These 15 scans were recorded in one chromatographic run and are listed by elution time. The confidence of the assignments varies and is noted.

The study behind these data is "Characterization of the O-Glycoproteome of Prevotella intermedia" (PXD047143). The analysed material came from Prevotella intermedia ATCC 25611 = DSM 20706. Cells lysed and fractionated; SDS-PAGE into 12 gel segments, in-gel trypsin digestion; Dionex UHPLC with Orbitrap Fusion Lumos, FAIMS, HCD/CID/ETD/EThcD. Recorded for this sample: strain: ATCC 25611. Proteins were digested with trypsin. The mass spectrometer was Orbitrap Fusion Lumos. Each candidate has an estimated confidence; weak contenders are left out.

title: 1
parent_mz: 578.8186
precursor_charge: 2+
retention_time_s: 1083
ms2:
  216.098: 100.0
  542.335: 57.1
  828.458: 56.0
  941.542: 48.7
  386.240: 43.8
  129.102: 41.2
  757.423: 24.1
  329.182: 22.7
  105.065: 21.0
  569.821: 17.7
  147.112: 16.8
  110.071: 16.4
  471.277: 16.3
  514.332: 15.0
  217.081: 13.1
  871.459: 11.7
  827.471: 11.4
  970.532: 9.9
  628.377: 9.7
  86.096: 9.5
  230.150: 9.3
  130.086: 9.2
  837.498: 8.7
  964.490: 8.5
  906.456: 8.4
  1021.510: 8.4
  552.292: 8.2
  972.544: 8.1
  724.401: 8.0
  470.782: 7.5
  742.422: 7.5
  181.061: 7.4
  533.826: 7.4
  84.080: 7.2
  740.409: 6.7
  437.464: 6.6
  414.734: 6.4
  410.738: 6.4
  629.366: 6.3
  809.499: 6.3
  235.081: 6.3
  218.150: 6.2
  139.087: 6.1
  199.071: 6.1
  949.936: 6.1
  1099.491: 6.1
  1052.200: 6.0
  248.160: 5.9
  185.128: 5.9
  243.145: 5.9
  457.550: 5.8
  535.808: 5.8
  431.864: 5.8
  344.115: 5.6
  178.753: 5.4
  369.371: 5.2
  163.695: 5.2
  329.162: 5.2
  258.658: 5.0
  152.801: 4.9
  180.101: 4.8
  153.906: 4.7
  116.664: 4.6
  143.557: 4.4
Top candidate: SQLAQ[Deamidated]NKPAAK (toss-up, 50%); else SQLAQN[Deamidated]KPAAK (toss-up, 45%)
Positional isomers that this scan does not fully resolve.
Annotation (first sequence): 147.112 -> y1 | 218.150 -> y2 | 386.240 -> y4 | 514.332 -> y5 | 628.377 -> y6 | 757.423 -> y7 | 828.458 -> y8 | 414.734 -> y8++ | 941.542 -> y9 | 471.277 -> y9++ | 216.098 -> b2 | 329.182 -> b3 | 129.102 -> y1-H2O | 130.086 -> y1-NH3 | 199.071 -> b2-NH3 | 185.128 -> internal LA | 243.145 -> internal NK | 84.080 -> imm(K-NH3) | 86.096 -> imm(L/I)

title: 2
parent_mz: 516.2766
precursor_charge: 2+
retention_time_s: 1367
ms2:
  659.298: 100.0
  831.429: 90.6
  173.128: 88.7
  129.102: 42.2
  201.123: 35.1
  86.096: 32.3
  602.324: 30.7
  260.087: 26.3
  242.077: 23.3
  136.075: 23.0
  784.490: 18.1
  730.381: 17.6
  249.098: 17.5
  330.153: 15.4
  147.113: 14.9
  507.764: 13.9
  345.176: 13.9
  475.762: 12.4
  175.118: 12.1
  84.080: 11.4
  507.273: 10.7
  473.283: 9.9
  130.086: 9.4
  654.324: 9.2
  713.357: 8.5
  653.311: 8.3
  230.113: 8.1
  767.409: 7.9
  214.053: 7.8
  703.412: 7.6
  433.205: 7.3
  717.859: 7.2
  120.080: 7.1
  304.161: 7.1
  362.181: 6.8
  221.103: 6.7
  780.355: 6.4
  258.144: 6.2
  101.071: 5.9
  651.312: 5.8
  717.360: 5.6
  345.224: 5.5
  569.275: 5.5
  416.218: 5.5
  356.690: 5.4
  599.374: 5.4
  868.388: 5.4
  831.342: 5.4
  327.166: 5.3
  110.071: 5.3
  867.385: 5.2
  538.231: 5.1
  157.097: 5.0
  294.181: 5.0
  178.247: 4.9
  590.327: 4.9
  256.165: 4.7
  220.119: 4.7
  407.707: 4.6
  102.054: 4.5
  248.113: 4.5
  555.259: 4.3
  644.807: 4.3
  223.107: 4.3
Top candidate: TVTQEQLGR (near certain, 99%)
Elemental formula: C42H74N14O16; Specificity: one end was not made by the enzyme
Annotation: 175.118 -> y1 | 345.224 -> y3 | 473.283 -> y4 | 602.324 -> y5 | 730.381 -> y6 | 831.429 -> y7 | 416.218 -> y7++ | 201.123 -> b2 | 713.357 -> y6-NH3 | 356.690 -> y6-H2O++ | 407.707 -> y7-NH3++ | 173.128 -> a2 | 507.273 -> parent-H2O++ | 507.764 -> parent-NH3++ | 230.113 -> internal TQ | 86.096 -> imm(L/I) | 101.071 -> imm(Q) | 102.054 -> imm(E)

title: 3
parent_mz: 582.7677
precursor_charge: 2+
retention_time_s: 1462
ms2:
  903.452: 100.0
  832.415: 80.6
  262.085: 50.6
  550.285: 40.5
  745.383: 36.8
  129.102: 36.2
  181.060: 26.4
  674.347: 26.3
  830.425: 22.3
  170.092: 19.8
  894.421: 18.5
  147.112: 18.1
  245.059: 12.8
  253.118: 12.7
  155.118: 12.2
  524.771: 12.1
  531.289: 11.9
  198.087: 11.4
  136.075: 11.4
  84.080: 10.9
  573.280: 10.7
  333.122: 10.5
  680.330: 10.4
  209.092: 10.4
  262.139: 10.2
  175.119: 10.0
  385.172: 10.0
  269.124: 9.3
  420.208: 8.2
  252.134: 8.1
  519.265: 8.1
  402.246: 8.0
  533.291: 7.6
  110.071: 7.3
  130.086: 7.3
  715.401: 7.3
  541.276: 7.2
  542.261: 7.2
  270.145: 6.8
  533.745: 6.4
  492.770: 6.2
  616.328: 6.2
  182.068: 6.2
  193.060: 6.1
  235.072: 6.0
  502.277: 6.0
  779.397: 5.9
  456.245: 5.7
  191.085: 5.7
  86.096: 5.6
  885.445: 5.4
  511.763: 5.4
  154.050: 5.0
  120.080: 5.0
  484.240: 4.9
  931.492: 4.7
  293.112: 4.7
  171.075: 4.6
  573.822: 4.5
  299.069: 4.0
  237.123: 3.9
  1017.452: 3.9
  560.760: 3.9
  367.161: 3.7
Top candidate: NM[Oxidation]ASAE[Methyl]ENLR (very likely, 85%); else anything else (long shot, 15%)
Elemental formula: C45H77N15O19S
Annotation: 175.119 -> y1 | 402.246 -> y3 | 531.289 -> y4 | 674.347 -> y5 | 745.383 -> y6 | 832.415 -> y7 | 903.452 -> y8 | 262.085 -> b2 | 333.122 -> b3 | 885.445 -> y8-H2O | 198.087 -> b2-CH4SO | 245.059 -> b2-NH3 | 269.124 -> b3-CH4SO | 86.096 -> imm(L/I)

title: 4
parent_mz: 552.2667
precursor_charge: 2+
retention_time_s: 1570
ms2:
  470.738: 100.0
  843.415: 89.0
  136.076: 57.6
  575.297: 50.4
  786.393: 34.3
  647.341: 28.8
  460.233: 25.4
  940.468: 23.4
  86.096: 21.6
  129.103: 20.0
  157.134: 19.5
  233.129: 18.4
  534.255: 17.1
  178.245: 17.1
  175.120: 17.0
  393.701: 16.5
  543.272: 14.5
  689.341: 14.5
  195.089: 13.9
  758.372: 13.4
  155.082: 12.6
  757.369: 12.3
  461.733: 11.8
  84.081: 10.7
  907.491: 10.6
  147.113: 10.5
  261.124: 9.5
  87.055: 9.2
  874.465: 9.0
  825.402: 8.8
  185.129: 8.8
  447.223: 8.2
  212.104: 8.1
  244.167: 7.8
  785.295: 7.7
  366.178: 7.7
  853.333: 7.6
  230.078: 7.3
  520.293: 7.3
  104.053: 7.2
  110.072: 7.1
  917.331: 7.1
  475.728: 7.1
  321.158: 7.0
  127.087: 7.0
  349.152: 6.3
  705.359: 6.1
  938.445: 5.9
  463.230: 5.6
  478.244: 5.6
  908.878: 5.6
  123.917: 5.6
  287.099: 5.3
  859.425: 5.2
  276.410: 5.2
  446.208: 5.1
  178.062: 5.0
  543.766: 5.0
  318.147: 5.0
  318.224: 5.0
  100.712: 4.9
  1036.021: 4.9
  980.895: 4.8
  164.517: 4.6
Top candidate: YPGPNPW[Oxidation]TR (likely, 70%); else anything else (long shot, 30%)
Annotation: 175.120 -> y1 | 478.244 -> y3 | 575.297 -> y4 | 689.341 -> y5 | 786.393 -> y6 | 393.701 -> y6++ | 843.415 -> y7 | 940.468 -> y8 | 470.738 -> y8++ | 261.124 -> b2 | 318.147 -> b3 | 460.233 -> y3-H2O | 825.402 -> y7-H2O | 461.733 -> y8-H2O++ | 233.129 -> a2 | 127.087 -> internal PG-CO | 155.082 -> internal PG | 212.104 -> internal PN | 366.178 -> internal PGPN | 463.230 -> internal PGPNP | 87.055 -> imm(N) | 136.076 -> imm(Y)

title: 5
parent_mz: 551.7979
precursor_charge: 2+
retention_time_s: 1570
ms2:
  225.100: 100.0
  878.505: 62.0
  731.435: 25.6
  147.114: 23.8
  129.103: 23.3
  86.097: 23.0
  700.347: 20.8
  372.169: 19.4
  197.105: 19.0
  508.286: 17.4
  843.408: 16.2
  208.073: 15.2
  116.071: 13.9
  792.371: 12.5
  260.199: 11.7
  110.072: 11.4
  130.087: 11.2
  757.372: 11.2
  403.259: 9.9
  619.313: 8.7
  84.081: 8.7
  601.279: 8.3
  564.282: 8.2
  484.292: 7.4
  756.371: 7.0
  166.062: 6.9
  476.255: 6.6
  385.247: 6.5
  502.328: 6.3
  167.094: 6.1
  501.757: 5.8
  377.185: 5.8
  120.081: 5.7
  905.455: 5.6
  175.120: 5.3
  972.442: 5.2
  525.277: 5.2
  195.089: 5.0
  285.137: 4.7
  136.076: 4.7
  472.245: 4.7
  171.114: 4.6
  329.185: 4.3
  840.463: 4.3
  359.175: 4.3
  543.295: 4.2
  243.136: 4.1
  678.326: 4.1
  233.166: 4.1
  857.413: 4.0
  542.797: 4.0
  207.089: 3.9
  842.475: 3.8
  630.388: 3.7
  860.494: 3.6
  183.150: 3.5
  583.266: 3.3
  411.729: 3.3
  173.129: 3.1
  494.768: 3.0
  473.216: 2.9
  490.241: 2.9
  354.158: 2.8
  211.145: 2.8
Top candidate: SHFTQVE[Methyl]IK (very likely, 90%)
Elemental formula: C50H79N13O15
Annotation: 147.114 -> y1 | 260.199 -> y2 | 403.259 -> y3 | 502.328 -> y4 | 630.388 -> y5 | 731.435 -> y6 | 878.505 -> y7 | 508.286 -> y8++ | 225.100 -> b2 | 372.169 -> b3 | 473.216 -> b4 | 601.279 -> b5 | 700.347 -> b6 | 843.408 -> b7 | 129.103 -> y1-H2O | 130.087 -> y1-NH3 | 385.247 -> y3-H2O | 860.494 -> y7-H2O | 207.089 -> b2-H2O | 354.158 -> b3-H2O | 583.266 -> b5-H2O | 197.105 -> a2 | 542.797 -> parent-H2O++ | 543.295 -> parent-NH3++ | 243.136 -> internal VE[Methyl] | 285.137 -> internal HF | 329.185 -> internal TQV | 359.175 -> internal FTQ-H2O | 377.185 -> internal FTQ | 472.245 -> internal TQVE[Methyl] | 476.255 -> internal FTQV | 84.081 -> imm(K-NH3) | 86.097 -> imm(L/I) | 110.072 -> imm(H) | 120.081 -> imm(F)

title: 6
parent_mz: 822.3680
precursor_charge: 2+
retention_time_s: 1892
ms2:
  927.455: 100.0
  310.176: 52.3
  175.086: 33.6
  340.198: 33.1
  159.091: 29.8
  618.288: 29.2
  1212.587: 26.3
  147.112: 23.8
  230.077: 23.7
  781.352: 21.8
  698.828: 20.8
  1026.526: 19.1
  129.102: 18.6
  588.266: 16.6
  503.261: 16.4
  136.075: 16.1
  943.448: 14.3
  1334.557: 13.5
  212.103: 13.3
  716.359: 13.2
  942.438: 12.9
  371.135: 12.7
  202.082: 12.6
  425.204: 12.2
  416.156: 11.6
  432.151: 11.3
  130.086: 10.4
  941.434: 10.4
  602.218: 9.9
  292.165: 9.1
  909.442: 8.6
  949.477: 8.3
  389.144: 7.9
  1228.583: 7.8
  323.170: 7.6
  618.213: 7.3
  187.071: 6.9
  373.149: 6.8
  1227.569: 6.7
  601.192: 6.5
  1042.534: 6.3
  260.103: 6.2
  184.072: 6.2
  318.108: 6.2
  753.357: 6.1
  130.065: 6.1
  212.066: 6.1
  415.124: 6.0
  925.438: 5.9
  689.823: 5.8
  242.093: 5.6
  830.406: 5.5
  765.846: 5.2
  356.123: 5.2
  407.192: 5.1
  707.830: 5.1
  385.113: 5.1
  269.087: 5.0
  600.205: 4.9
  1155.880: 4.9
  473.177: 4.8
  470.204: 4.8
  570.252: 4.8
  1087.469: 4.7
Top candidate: NDW[Oxidation]GEVPNKYDYK (likely, 75%); else anything else (long shot, 25%)
Annotation: 147.112 -> y1 | 310.176 -> y2 | 425.204 -> y3 | 588.266 -> y4 | 716.359 -> y5 | 830.406 -> y6 | 927.455 -> y7 | 1026.526 -> y8 | 1212.587 -> y10 | 707.830 -> y11++ | 230.077 -> b2 | 432.151 -> b3 | 618.213 -> b5 | 1334.557 -> b11 | 129.102 -> y1-H2O | 130.086 -> y1-NH3 | 292.165 -> y2-H2O | 407.192 -> y3-H2O | 570.252 -> y4-H2O | 909.442 -> y7-H2O | 698.828 -> y11-H2O++ | 212.066 -> b2-H2O | 415.124 -> b3-NH3 | 600.205 -> b5-H2O | 601.192 -> b5-NH3 | 202.082 -> a2 | 187.071 -> internal GE | 212.103 -> internal PN | 260.103 -> internal W[Oxidation]G | 318.108 -> internal DW[Oxidation] | 340.198 -> internal PNK | 371.135 -> internal W[Oxidation]GE-H2O | 389.144 -> internal W[Oxidation]GE | 503.261 -> internal PNKY | 618.288 -> internal PNKYD | 781.352 -> internal PNKYDY | 136.075 -> imm(Y) | 159.091 -> imm(W)

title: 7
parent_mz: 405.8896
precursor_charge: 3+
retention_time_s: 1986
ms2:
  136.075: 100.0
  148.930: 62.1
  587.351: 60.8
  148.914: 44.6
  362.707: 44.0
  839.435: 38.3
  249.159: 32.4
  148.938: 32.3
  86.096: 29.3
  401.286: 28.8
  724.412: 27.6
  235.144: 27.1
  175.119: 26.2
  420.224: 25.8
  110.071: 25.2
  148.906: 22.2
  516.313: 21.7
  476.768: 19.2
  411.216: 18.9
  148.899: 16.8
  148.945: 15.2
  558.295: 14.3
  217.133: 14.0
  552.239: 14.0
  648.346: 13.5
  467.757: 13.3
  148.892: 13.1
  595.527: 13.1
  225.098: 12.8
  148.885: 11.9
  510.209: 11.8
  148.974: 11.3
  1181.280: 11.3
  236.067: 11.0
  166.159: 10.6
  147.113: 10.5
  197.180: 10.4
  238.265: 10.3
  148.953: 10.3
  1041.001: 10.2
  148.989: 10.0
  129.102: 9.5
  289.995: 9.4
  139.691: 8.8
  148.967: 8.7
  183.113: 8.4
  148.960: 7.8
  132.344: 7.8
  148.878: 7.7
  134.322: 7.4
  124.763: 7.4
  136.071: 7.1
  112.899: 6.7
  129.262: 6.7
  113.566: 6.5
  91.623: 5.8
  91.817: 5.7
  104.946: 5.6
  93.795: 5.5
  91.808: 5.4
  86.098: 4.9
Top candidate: VYIDHADILR via the M+1 peak (near certain, 99%)
Elemental formula: C55H87N15O16
Annotation: 175.119 -> y1 | 401.286 -> y3 | 516.313 -> y4 | 587.351 -> y5 | 724.412 -> y6 | 362.707 -> y6++ | 839.435 -> y7 | 420.224 -> y7++ | 476.768 -> y8++ | 558.295 -> y9++ | 411.216 -> y7-H2O++ | 467.757 -> y8-H2O++ | 235.144 -> a2 | 86.096 -> imm(L/I) | 110.071 -> imm(H) | 136.075 -> imm(Y)

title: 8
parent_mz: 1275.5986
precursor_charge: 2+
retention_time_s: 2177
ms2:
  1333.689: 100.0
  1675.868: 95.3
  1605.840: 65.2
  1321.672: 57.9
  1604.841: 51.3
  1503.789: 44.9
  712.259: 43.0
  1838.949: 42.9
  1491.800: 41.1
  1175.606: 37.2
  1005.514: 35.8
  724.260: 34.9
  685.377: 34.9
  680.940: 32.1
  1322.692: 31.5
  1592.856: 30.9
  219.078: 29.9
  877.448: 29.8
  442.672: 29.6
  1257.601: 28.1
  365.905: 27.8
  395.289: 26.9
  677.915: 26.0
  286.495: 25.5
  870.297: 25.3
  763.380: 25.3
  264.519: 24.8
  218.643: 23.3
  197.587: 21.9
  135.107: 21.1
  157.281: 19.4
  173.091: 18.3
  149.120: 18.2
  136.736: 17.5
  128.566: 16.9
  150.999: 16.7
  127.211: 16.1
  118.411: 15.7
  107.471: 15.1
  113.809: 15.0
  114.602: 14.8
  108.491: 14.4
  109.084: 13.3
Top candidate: SMSENYYATGLSAGIQSSWRVS[Formyl]K (long shot, 10%); else SMSENYYATGLSAGIQS[Formyl]SWRVSK (long shot, 10%); else SMSENYYATGISAGIQS[Formyl]SWRVSK (long shot, 10%); else SMSENYYATGLSAGIQSS[Formyl]WRVSK (long shot, 10%); else anything else (toss-up, 60%)
Annotation (first sequence): 877.448 -> y7 | 1005.514 -> y8 | 1175.606 -> y10 | 1333.689 -> y12 | 1503.789 -> y14 | 1604.841 -> y15 | 1675.868 -> y16 | 1838.949 -> y17 | 219.078 -> b2 | 712.259 -> b6 | 685.377 -> y5-H2O | 173.091 -> internal AT | 1605.840 -> y15 isotope

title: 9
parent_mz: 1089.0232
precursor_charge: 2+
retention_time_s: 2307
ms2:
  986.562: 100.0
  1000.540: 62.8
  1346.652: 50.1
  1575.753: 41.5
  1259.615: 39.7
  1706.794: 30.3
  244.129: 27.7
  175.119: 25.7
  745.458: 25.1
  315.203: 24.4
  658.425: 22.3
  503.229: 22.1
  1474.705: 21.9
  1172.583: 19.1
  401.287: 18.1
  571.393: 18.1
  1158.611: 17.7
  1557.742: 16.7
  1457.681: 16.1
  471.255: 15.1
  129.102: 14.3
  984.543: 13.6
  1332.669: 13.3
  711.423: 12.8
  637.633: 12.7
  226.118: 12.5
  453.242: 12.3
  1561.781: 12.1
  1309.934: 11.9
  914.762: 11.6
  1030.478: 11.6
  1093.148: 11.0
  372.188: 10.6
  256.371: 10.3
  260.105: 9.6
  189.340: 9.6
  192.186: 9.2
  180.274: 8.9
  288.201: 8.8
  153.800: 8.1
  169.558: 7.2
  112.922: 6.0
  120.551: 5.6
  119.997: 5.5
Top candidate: VSGVQMTQSSGDPGS[Formyl]SSGVLIR (long shot, 30%); else VSGVQMTQSSGDPGSS[Formyl]SGVLIR (long shot, 30%); else VSGVQMTQSSGDPGSSS[Formyl]GVLIR (long shot, 30%); else anything else (long shot, 10%)
Positional isomers that this scan does not fully resolve.
Annotation (first sequence): 175.119 -> y1 | 288.201 -> y2 | 401.287 -> y3 | 1000.540 -> y10 | 1172.583 -> y12 | 1259.615 -> y13 | 1346.652 -> y14 | 1474.705 -> y15 | 1575.753 -> y16 | 1706.794 -> y17 | 244.129 -> b3 | 471.255 -> b5 | 1457.681 -> y15-NH3 | 1557.742 -> y16-H2O | 1030.478 -> y21-H2O++ | 226.118 -> b3-H2O | 453.242 -> b5-H2O | 260.105 -> internal QM | 372.188 -> internal SGVQ

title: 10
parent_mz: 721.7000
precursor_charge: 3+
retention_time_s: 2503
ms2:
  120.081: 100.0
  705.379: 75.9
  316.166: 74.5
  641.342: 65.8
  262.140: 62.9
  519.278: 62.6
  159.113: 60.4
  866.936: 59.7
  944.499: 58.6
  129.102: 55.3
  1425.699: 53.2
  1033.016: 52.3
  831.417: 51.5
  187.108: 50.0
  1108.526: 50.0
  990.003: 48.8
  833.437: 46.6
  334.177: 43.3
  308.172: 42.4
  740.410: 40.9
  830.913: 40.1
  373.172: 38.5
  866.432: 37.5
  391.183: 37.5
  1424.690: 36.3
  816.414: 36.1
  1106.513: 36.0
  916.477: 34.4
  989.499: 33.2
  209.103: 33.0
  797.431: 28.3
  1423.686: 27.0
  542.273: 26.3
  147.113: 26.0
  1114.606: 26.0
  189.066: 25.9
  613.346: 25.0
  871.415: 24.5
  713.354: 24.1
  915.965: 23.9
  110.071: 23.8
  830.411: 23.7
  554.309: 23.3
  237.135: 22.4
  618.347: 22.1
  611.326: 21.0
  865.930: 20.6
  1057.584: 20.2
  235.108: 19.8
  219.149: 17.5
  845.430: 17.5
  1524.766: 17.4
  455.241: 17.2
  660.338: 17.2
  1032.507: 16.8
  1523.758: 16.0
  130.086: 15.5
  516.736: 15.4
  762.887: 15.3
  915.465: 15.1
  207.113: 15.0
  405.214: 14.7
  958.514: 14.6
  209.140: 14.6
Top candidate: VSFVAHVGFLGWQSEKEDK (likely, 75%); else anything else (long shot, 25%)
Annotation: 147.113 -> y1 | 262.140 -> y2 | 391.183 -> y3 | 519.278 -> y4 | 1106.513 -> y9 | 1423.686 -> y12 | 830.411 -> y14++ | 865.930 -> y15++ | 915.465 -> y16++ | 1032.507 -> y18++ | 187.108 -> b2 | 334.177 -> b3 | 641.342 -> b6 | 740.410 -> b7 | 797.431 -> b8 | 944.499 -> b9 | 1057.584 -> b10 | 1114.606 -> b11 | 129.102 -> y1-H2O | 130.086 -> y1-NH3 | 373.172 -> y3-H2O | 516.736 -> y8-NH3++ | 316.166 -> b3-H2O | 159.113 -> a2 | 613.346 -> a6 | 207.113 -> internal SF-CO | 209.103 -> internal AH | 209.140 -> internal HV-CO | 235.108 -> internal SF | 237.135 -> internal HV | 308.172 -> internal VAH | 405.214 -> internal SFVA | 455.241 -> internal FVAH | 110.071 -> imm(H) | 120.081 -> imm(F) | 830.913 -> y14++ isotope | 831.417 -> y14++ 2nd isotope | 866.432 -> y15++ isotope | 866.936 -> y15++ 2nd isotope | 915.965 -> y16++ isotope | 1424.690 -> y12 isotope | 1425.699 -> y12 2nd isotope

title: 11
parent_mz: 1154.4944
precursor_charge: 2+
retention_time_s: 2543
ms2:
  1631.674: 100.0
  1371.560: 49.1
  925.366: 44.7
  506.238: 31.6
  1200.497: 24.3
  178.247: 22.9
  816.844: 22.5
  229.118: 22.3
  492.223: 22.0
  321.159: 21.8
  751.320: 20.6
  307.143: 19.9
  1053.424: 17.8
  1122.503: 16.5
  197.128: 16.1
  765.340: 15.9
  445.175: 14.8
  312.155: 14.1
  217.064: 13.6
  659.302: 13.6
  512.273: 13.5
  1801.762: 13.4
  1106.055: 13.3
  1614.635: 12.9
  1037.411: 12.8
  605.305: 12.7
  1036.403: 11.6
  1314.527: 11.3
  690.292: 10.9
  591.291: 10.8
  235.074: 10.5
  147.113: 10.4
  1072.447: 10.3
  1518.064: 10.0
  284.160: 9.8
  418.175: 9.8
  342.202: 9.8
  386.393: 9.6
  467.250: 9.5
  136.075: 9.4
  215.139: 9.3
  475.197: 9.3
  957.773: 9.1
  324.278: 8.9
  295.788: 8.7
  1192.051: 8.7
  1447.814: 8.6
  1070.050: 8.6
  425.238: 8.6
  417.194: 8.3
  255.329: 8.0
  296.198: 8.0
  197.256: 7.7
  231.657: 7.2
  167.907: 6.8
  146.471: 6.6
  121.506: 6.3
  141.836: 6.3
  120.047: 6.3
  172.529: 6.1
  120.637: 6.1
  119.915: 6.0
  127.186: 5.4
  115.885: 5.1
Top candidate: LDLTSM[Oxidation]PYGNFQC[Carbamidomethyl]C[Carbamidomethyl]VGQC[Propionamide]K (very likely, 90%)
Elemental formula: C96H150N26O32S4
Annotation: 147.113 -> y1 | 321.159 -> y2 | 506.238 -> y4 | 605.305 -> y5 | 765.340 -> y6 | 925.366 -> y7 | 1053.424 -> y8 | 1200.497 -> y9 | 1314.527 -> y10 | 1371.560 -> y11 | 1631.674 -> y13 | 229.118 -> b2 | 342.202 -> b3 | 1036.403 -> y8-NH3 | 1614.635 -> y13-NH3 | 425.238 -> b4-H2O | 512.273 -> b5-H2O | 659.302 -> b6-H2O | 1122.503 -> parent-CH4SO++ | 197.128 -> internal LT-H2O | 215.139 -> internal LT | 217.064 -> internal SM[Oxidation]-H2O | 235.074 -> internal SM[Oxidation] | 417.194 -> internal DLTS | 136.075 -> imm(Y) | 1037.411 -> y8-NH3 isotope

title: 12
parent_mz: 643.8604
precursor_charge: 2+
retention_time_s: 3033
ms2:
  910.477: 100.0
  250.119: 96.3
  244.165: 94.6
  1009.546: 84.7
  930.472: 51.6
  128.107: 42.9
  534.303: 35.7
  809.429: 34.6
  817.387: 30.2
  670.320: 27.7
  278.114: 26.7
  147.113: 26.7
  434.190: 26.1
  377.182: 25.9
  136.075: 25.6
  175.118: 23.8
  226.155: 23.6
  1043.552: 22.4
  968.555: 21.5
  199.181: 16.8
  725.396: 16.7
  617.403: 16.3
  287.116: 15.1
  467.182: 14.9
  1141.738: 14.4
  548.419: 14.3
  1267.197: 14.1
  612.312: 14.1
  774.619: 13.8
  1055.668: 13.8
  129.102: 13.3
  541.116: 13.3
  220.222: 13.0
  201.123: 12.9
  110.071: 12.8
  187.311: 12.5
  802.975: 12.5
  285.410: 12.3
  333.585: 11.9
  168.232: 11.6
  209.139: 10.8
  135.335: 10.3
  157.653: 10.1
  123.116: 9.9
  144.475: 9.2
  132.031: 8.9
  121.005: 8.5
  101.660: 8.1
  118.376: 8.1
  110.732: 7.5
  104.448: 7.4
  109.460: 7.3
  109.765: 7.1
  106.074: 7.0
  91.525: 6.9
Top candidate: [Acetyl]-LYDVHFIIPK (very likely, 85%); else anything else (long shot, 15%)
Elemental formula: C64H95N13O15
Annotation: 147.113 -> y1 | 244.165 -> y2 | 617.403 -> y5 | 968.555 -> y8 | 434.190 -> b3 | 670.320 -> b5 | 817.387 -> b6 | 930.472 -> b7 | 1043.552 -> b8 | 129.102 -> y1-H2O | 226.155 -> y2-H2O | 128.107 -> a1 | 110.071 -> imm(H) | 136.075 -> imm(Y)

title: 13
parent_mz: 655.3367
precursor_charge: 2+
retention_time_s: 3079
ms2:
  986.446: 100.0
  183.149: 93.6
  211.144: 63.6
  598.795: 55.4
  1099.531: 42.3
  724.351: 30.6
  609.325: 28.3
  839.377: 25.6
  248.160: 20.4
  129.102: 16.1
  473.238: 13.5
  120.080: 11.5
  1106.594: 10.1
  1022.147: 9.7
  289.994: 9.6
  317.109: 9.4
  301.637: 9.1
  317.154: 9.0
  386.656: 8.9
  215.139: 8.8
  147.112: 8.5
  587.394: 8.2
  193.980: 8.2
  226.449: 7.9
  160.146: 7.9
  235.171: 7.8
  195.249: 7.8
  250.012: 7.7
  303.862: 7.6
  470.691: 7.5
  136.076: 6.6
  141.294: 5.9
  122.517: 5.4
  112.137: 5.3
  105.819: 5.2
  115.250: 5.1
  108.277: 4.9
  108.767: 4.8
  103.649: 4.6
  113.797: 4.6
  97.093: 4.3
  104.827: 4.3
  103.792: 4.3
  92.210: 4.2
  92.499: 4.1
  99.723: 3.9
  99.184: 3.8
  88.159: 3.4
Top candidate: LPIFDN[Deamidated]FDVTK (near certain, 99%)
Elemental formula: C62H92N12O19
Annotation: 147.112 -> y1 | 248.160 -> y2 | 609.325 -> y5 | 724.351 -> y6 | 839.377 -> y7 | 986.446 -> y8 | 1099.531 -> y9 | 598.795 -> y10++ | 211.144 -> b2 | 129.102 -> y1-H2O | 183.149 -> a2 | 473.238 -> internal PIFD | 120.080 -> imm(F)

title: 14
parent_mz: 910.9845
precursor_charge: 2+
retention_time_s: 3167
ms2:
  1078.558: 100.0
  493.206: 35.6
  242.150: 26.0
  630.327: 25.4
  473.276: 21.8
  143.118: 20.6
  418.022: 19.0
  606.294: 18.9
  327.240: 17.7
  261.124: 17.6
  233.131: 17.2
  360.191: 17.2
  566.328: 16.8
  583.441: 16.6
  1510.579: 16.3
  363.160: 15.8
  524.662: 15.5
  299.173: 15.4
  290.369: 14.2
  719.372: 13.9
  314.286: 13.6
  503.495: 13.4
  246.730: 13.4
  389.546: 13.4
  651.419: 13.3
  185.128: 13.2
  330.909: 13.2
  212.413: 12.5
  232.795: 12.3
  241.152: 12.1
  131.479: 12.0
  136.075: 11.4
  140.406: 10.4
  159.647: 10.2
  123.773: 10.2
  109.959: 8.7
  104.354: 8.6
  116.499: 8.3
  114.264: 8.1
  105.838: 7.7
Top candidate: none found

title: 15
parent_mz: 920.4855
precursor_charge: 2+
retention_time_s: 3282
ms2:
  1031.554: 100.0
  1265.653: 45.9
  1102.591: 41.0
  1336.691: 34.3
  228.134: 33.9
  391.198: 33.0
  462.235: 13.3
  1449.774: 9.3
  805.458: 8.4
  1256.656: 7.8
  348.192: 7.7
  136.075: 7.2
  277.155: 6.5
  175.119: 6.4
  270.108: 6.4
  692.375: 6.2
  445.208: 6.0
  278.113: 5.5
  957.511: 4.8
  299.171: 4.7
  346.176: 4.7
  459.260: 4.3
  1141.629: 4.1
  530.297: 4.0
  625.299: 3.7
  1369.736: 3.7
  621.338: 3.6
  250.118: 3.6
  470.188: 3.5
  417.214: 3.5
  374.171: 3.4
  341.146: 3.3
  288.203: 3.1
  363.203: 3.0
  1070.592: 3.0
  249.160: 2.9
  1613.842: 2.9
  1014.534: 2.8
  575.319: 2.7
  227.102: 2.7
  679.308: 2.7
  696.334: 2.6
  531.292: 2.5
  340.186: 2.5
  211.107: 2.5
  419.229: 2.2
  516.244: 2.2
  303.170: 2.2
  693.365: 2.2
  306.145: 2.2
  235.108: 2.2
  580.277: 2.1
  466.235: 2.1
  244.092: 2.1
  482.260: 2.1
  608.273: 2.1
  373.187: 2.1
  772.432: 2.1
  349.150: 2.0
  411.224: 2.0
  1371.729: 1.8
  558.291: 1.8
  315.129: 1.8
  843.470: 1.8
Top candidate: INYLAYAPEIAAVM[Dioxidation]LR (very likely, 90%)
Elemental formula: C84H134N20O24S
Annotation: 175.119 -> y1 | 288.203 -> y2 | 621.338 -> y5 | 692.375 -> y6 | 805.458 -> y7 | 1031.554 -> y9 | 1102.591 -> y10 | 1265.653 -> y11 | 1336.691 -> y12 | 1449.774 -> y13 | 228.134 -> b2 | 391.198 -> b3 | 575.319 -> b5 | 1014.534 -> y9-NH3 | 211.107 -> b2-NH3 | 373.187 -> b3-H2O | 374.171 -> b3-NH3 | 558.291 -> b5-NH3 | 1371.729 -> b13-H2O | 363.203 -> a3 | 227.102 -> internal PE | 235.108 -> internal AY | 249.160 -> internal YL-CO | 250.118 -> internal NY-CO | 277.155 -> internal YL | 278.113 -> internal NY | 306.145 -> internal AYA | 340.186 -> internal PEI | 348.192 -> internal YLA | 411.224 -> internal APEI | 419.229 -> internal LAYA | 462.235 -> internal NYLA | 482.260 -> internal PEIAA | 136.075 -> imm(Y)